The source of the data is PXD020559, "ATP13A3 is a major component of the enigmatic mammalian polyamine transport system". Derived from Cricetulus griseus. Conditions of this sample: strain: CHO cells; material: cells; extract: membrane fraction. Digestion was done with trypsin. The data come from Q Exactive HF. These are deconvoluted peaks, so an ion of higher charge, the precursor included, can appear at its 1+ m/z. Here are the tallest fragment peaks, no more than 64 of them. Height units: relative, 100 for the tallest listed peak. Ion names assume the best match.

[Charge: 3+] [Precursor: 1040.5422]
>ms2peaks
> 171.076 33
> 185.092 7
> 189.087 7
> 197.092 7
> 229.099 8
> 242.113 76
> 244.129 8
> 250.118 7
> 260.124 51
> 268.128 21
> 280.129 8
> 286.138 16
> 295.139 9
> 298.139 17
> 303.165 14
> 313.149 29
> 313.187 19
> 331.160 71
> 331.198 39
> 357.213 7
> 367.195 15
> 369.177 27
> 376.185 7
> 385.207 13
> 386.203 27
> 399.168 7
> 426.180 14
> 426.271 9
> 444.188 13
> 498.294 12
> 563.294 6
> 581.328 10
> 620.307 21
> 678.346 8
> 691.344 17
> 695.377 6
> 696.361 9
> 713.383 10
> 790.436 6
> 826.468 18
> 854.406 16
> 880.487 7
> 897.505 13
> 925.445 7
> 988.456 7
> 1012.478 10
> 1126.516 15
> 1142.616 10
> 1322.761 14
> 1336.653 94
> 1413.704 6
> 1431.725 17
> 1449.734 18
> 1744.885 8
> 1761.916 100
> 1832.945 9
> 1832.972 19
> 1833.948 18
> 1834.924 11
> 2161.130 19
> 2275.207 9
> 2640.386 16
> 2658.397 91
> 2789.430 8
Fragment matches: 331.198: y3 +PSK, 620.307: y6 +GTM, 691.344: y7 +A, 854.406: y8 +Y, 925.445: y9 +A, 1012.478: y10 +S, 1126.516: y11 +N, 1336.653: y13 +PI, 1449.734: y14 +L, 1761.916: y17 +PSK, 1832.945: y18 +A, 2161.130: y21 +TNI, 189.087: b2 +ST, 260.124: b3 +A, 331.160: b4 +A, 2658.397: b27, 2789.430: b28 +M, 313.187: y3-18, 1431.725: y14-18, 1744.885: y17-17, 171.076: b2-18, 242.113: b3-18, 313.149: b4-18, 444.188: b5-18, 2640.386: b27-18, 303.165: a4, 185.092: internal-PS, 229.099: internal-MP, 244.129: internal-TAA, 268.128: internal-PST-18, 286.138: internal-PST, 385.207: internal-PSTV, 386.203: internal-INSA, 426.271: internal-PSKL, 498.294: internal-PSTVL, 1833.948: y18 isotope
Candidate sequences:
1) STAAMPSTVLTNIAPSKLPINSAYAGTMPSK | 0.99
Modified residues: none | Molecular formula: C136H227N35O44S2 | Precursor mass error: +0.2 ppm | Share of listed intensity explained: 76% | Bond coverage: 16 of 30 | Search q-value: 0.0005 | Protein match: Mitochondrial antiviral-signaling protein (Mavs, A0A9J7G5L5) | Location: 310-340 | Organism: Cricetulus griseus | Measured neutral mass: 3118.605 Da | Order not fixed by the main ion series: S1-T2, M5-L10, T11-I13, P15-K17, P19-I20, G26-T27, P29-K31